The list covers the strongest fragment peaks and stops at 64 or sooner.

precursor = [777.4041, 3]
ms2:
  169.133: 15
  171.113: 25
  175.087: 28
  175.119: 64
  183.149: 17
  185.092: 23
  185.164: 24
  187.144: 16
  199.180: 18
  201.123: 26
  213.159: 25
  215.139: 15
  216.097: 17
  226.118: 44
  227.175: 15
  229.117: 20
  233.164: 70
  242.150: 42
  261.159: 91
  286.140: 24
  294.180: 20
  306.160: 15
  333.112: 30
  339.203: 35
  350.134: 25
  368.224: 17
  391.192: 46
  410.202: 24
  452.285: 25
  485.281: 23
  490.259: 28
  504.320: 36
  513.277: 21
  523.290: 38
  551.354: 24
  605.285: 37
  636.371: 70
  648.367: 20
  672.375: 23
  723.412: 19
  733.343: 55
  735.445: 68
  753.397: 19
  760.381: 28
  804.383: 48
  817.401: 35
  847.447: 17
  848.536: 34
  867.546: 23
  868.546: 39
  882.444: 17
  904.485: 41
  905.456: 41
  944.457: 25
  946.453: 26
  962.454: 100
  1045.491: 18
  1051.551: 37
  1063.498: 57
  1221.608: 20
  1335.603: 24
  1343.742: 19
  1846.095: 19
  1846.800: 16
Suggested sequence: PSPQLLVLFGSQTGTAQDVSER (prob. 0.99)
PTMs: none; Precursor mass error: -0.4 ppm; Matched intensity: 42%; Source protein: NADPH-dependent diflavin oxidoreductase 1 (NDOR1, Q9UHB4); Location: 2-23; Observed mass: 2329.190 Da; Order not fixed by the main ion series: P1-S2, P3-Q4, G10-Q12, G14-T15, S20-E21
What each peak is: 175.119 [y1], 185.092 [b2], 339.203 [int(PQL)], 391.192 [y3], 410.202 [b4], 452.285 [int(PQLL)], 490.259 [y4], 523.290 [b5], 551.354 [int(PQLLV)], 605.285 [y5], 636.371 [b6], 733.343 [y6], 735.445 [b7], 804.383 [y7], 848.536 [b8], 944.457 [y9-H2O], 962.454 [y9], 1045.491 [y10-H2O], 1063.498 [y10], 1335.603 [y13]

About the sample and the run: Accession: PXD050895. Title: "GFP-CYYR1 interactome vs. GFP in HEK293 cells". Taxonomy: Homo sapiens. Conditions of this sample: strain: HEK293; material: cell lysate; extract: GFP-Trap affinity pull-down. The protease used was trypsin. Fragmentation: HCD; instrument: Q Exactive HF-X.